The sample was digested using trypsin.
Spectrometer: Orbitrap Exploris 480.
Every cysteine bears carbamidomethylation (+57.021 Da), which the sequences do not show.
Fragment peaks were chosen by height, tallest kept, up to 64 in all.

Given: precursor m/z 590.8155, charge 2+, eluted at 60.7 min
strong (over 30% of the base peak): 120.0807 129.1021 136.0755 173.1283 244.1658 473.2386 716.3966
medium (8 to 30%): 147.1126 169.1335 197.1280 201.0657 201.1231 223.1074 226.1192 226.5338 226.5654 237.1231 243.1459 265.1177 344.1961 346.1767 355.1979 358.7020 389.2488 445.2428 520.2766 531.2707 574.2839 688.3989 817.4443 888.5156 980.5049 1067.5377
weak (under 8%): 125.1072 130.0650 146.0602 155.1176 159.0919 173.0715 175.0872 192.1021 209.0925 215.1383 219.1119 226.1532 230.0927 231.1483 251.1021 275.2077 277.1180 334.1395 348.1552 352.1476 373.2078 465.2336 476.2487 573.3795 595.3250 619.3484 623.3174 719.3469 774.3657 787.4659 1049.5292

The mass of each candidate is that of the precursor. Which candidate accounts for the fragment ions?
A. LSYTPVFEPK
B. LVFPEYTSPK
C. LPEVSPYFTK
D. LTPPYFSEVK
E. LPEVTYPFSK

Best fit: A

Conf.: firm
Explained peaks: imm F = 120.0807 | y1-H2O = 129.1021 | imm Y = 136.0755 | y1 = 147.1126 | int PV-CO = 169.1335 | a2 = 173.1283 | int PV = 197.1280 | b2 = 201.1231 | int SY-CO = 223.1074 | y2-H2O = 226.1532 | int YT-CO = 237.1231 | y2 = 244.1658 | int SY = 251.1021 | int YT = 265.1177 | int FE = 277.1180 | int SYT-H2O = 334.1395 | int PVF = 344.1961 | b3-H2O = 346.1767 | int SYT = 352.1476 | y3-H2O = 355.1979 | y6^2 = 358.7020 | y3 = 373.2078 | int TPVF = 445.2428 | b4 = 465.2336 | int PVFE = 473.2386 | y4 = 520.2766 | y5 = 619.3484 | y6 = 716.3966 | y7 = 817.4443 | y8 = 980.5049 | y9-H2O = 1049.5292 | y9 = 1067.5377